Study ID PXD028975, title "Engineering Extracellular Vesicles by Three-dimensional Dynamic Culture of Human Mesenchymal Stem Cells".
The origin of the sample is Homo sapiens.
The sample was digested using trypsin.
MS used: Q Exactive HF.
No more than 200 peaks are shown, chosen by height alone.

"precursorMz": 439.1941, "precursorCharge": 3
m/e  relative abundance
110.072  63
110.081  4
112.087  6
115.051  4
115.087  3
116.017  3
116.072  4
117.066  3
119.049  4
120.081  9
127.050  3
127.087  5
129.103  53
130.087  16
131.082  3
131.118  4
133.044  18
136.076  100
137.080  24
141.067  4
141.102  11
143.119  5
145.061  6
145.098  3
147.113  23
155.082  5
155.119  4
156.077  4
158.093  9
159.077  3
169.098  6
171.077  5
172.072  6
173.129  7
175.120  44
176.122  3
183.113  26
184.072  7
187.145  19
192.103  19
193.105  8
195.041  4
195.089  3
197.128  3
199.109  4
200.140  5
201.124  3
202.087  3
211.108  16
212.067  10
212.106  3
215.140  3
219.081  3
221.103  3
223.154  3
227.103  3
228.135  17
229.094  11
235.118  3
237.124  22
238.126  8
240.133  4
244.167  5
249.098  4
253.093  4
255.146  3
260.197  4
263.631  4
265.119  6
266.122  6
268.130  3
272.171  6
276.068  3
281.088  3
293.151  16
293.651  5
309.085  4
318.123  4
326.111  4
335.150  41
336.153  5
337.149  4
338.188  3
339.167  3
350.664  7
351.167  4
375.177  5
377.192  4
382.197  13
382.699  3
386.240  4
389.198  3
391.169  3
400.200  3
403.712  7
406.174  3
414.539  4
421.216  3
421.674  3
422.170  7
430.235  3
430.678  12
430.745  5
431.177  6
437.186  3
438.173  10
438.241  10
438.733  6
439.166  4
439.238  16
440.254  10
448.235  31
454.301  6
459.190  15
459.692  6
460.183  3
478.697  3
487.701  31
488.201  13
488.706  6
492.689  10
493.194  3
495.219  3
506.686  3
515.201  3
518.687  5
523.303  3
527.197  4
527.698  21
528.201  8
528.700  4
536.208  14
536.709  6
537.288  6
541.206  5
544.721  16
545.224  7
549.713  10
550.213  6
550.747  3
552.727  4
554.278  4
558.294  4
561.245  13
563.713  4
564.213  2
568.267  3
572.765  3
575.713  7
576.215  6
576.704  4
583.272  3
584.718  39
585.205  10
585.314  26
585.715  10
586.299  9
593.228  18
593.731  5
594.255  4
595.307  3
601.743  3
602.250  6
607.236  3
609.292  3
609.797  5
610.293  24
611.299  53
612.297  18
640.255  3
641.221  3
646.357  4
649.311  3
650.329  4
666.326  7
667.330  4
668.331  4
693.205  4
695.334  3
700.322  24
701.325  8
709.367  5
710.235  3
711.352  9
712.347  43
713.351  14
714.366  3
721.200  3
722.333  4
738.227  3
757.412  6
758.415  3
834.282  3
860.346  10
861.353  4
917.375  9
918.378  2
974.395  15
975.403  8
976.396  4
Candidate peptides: {"LNNGGC[+57.0215]DHIC[+57.0215]R": 0.99}
Explained intensity: 32% | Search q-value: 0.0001 | Protein: Signal peptide, CUB and EGF-like domain-containing protein 3 (SCUBE3, Q8IX30) | Position in protein: 283-293 | Observed mass: 1314.560 Da | Stretches of unproven order: none
Annotation:
imm H: 110.072
imm R-17: 112.087
imm C(cam): 133.044
y1-17: 158.093
y1: 175.120
y1+i: 176.122
a2: 200.140
b2-17: 211.108
b2: 228.135
internal-NGG: 229.094
y4^2: 293.151
y4^2+i: 293.651
y2-17: 318.123
y2: 335.150
y2+i: 336.153
y5^2: 350.664
y5^2+i: 351.167
y6-18^2: 421.674
y6-17^2: 422.170
y6^2: 430.678
y6^2+i: 431.177
y3: 448.235
y7^2: 459.190
y7^2+i: 459.692
y8-18^2: 478.697
y8^2: 487.701
y8^2+i: 488.201
y8^2+2i: 488.706
y9-17^2: 536.208
y9-17^2+i: 536.709
y9^2: 544.721
y9^2+i: 545.224
y4-17: 568.267
y10-17^2: 593.228
y10-17^2+i: 593.731
y10^2: 601.743
y5: 700.322
y5+i: 701.325
y6: 860.346
y6+i: 861.353
y7: 917.375
y7+i: 918.378
y8: 974.395
y8+i: 975.403